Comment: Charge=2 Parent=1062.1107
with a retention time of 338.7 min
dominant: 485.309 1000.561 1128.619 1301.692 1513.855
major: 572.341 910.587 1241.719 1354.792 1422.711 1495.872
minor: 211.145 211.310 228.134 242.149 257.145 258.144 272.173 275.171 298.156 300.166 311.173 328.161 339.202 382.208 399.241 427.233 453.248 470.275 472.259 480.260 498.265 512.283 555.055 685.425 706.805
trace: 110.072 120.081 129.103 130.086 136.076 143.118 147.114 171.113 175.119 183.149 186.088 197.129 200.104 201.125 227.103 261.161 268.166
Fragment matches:
- 147.114: y1
- 275.171: y2
- 485.309: y4
- 572.341: y5
- 685.425: y6
- 1000.561: y9
- 1128.619: y10
- 1241.719: y11
- 1354.792: y12
- 171.113: b2
- 228.134: b3
- 427.233: b6
- 498.265: b7
- 129.103: y1-H2O
- 130.086: y1-NH3
- 258.144: y2-NH3
- 480.260: b7-H2O
- 143.118: a2
- 470.275: a7
- 183.149: internal-PI-CO
- 186.088: internal-GAG
- 200.104: internal-AGA
- 201.125: internal-LS
- 211.145: internal-PI
- 242.149: internal-LQ
- 339.202: internal-PIQ
Top hit: AVGAGAALSALLQDSLLSPIQK
How sure: almost certain, 99%
Modifications: none
Theoretical neutral mass: 2122.1998 Da
Error: +3.3 ppm
Matched intensity: 51%
Source protein: Uncharacterized protein (TGRH88_046240, A0A7J6K0I7)
Observed mass: 2122.207 Da
Order not fixed by the main ion series: A1-V2, A4-A6, L8-A10, D14-L16, P19-I20

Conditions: Species in the dataset: Homo sapiens and Toxoplasma gondii RH. Sample details: strain: RH AP2XII-1 mAID / AP2XI-2 mAID; material: infected human foreskin fibroblast cells; genotype: AP2XII-1 and AP2XI-2 conditional double knockdown (auxin-inducible degron); treatment: indole-3-acetic acid (AP2 depletion); time: 48 h; medium: DMEM with 10% fetal bovine serum. The digesting enzyme was trypsin. Acquisition was done on Q Exactive HF.